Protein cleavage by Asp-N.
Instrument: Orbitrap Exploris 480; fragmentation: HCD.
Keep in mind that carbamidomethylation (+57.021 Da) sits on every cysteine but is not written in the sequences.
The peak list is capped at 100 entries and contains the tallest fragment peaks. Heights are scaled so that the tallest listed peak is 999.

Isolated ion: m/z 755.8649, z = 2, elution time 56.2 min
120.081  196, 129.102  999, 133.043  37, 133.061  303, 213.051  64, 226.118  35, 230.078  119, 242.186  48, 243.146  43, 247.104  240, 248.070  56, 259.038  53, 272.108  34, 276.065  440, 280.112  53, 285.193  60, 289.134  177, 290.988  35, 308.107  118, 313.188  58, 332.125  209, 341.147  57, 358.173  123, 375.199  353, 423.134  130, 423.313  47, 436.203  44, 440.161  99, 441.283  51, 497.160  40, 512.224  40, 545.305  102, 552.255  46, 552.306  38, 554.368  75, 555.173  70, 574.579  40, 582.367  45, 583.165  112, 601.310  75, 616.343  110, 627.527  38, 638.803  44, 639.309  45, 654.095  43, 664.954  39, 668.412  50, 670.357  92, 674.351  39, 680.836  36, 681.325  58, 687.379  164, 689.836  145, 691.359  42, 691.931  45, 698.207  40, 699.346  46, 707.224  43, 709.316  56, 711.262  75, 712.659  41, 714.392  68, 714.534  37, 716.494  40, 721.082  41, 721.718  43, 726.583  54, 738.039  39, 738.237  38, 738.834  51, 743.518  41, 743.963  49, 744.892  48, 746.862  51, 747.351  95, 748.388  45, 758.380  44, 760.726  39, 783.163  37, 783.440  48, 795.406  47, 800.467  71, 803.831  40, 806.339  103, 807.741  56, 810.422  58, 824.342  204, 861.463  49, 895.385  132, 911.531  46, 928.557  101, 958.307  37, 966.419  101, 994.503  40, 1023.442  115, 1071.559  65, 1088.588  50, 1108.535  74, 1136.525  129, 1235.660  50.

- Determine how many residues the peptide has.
  Residues: 13.

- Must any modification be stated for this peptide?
  No, nothing to report.

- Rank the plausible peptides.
  DCFCKIAAGIKNN
Reliability: 99%

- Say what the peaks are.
  - 120.081: F immonium
- 133.043: C(cam) immonium
- 133.061: y1
- 230.078: y2-NH3
- 242.186: internal-KI
- 243.146: internal-KN
- 247.104: y2
- 248.070: a2
- 276.065: b2
- 280.112: internal-CF-CO
- 289.134: internal-CK
- 308.107: internal-CF
- 313.188: internal-IAAG
- 358.173: y3-NH3
- 375.199: y3
- 423.134: b3
- 436.203: internal-FCK
- 512.224: b9²⁺
- 545.305: y5
- 555.173: a4
- 583.165: b4
- 616.343: y6
- 670.357: y7-NH3
- 680.836: b12-H2O²⁺
- 681.325: b12-NH3²⁺
- 687.379: y7
- 689.836: b12²⁺
- 711.262: b5
- 746.862: prec-H2O²⁺
- 747.351: prec-NH3²⁺
- 783.440: y8-NH3
- 800.467: y8
- 806.339: b6-H2O
- 824.342: b6
- 895.385: b7
- 911.531: y9-NH3
- 928.557: y9
- 966.419: b8
- 1023.442: b9
- 1071.559: y10-NH3
- 1088.588: y10
- 1108.535: a10
- 1136.525: b10
- 1235.660: y11

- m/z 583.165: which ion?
  Peak m/z 583.165 -> b4: the first 4 residues (DCFC), charge 1+.

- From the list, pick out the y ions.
  y1, y2, y3, y5, y6, y7, y8, y9, y10 and y11.